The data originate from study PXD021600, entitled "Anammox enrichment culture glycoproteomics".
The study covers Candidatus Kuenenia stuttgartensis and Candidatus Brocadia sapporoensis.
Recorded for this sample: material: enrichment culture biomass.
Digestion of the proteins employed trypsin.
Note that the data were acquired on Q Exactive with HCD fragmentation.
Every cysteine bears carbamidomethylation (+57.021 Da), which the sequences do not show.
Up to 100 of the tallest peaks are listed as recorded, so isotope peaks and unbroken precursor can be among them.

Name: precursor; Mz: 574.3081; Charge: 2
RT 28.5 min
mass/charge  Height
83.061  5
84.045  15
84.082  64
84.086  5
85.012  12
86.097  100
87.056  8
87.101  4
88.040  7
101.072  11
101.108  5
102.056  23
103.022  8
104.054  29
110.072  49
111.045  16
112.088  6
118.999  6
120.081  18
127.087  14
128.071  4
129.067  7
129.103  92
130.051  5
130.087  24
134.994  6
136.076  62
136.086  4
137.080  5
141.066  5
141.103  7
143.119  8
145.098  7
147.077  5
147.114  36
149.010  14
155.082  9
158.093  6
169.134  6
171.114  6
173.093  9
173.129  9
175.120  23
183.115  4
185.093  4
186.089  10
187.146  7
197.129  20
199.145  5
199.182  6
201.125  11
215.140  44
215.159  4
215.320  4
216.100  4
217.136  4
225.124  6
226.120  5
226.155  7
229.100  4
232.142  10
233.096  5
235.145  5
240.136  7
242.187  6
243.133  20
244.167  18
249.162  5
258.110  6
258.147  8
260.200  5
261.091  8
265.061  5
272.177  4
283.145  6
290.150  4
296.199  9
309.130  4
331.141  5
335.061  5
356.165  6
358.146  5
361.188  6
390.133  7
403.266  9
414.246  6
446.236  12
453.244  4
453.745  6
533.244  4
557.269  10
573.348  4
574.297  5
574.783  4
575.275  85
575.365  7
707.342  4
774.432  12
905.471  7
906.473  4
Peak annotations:
* 147.114 = y(1) +K
* 403.266 = y(3) +KQ
* 774.432 = y(6) +EEI
* 905.471 = y(7) +M
* 453.244 = y(7)++
* 243.133 = b(2) +EL
* 129.103 = y(1)-H2O
* 130.087 = y(1)-NH3
* 258.147 = y(2)-NH3
* 225.124 = b(2)-H2O
* 356.165 = b(3)-H2O
* 102.056 = a(1)
* 215.140 = a(2)
* 390.133 = internal-MEE
* 84.045 = imm(E-H2O)
* 84.082 = imm(K-NH3)
* 86.097 = imm(L/I)
* 101.072 = imm(Q)
* 101.108 = imm(K)
* 104.054 = imm(M)
* 87.101 = imm(L/I) isotope
* 906.473 = y(7) isotope
Candidate: ELMEEIKQK (high)
Modified residues: none
Chemical formula: C49H86N12O17S
Intensity explained: 42%
Backbone bonds with an ion: 4 of 8
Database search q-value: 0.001
Source protein: Polyribonucleotide nucleotidyltransferase (pnp, Q1PVN2)
Position in protein: 240-248